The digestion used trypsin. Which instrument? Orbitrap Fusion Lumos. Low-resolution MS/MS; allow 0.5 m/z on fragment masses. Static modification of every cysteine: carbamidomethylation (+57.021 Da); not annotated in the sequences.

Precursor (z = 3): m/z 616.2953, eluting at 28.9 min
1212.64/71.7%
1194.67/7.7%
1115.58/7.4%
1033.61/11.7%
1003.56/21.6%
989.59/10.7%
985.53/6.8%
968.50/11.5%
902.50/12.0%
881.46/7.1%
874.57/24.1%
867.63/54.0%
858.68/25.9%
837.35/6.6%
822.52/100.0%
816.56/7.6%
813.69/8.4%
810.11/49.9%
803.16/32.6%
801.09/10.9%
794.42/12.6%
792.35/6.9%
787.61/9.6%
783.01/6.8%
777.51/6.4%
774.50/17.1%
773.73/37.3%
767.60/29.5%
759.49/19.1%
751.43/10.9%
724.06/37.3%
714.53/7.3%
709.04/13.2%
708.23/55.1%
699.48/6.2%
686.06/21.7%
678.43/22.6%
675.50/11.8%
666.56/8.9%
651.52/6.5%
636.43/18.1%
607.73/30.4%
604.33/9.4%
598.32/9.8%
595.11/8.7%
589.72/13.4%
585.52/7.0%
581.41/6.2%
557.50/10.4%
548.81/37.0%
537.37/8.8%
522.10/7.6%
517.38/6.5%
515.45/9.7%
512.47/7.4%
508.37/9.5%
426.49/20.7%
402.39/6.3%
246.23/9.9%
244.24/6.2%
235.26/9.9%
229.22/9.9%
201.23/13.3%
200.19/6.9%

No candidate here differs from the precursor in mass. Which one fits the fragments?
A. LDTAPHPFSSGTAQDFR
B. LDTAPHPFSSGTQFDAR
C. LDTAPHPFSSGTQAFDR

Candidate B, LDTAPHPFSSGTQFDAR. b and y ions matched in the spectrum: 13 for A, 16 for B and 14 for C.

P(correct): 0.99
Annotation: 246.23 y2 | 508.37 y4 | 636.43 y5 | 794.42 y7 | 881.46 y8 | 968.50 y9 | 1115.58 y10 | 1212.64 y11 | 675.50 y12++ | 724.06 y13++ | 759.49 y14++ | 810.11 y15++ | 867.63 y16++ | 229.22 b2 | 777.51 y7-NH3 | 1194.67 y11-H2O | 666.56 y12-H2O++ | 858.68 y16-H2O++ | 714.53 b7-H2O | 792.35 b15-H2O++ | 201.23 a2 or b4++